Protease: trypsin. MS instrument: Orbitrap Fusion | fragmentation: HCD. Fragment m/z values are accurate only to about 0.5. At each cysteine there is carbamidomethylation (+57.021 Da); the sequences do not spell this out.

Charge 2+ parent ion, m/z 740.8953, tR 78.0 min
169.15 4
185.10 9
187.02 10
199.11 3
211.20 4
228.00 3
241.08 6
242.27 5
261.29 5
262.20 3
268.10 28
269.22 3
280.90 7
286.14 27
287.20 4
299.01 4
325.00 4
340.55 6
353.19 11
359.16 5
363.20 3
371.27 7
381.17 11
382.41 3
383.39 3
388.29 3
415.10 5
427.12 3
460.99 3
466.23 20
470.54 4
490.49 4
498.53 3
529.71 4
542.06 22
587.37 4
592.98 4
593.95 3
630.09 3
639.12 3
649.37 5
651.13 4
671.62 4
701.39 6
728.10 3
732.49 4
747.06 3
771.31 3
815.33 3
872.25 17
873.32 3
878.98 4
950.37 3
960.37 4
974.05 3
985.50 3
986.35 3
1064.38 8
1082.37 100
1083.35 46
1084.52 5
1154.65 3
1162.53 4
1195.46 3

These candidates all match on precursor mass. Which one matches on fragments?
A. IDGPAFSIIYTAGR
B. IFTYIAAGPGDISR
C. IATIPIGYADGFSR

C fits best.

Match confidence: 0.99
Peak assignments:
185.10  b2+
268.10  b3-H2O+
286.14  b3+
371.27  a4+
381.17  b4-H2O+
466.23  y4+
542.06  y10++
815.33  y7+
872.25  y8+
873.32  y8+ M+1
985.50  y9+
1082.37  y10+
1083.35  y10+ M+1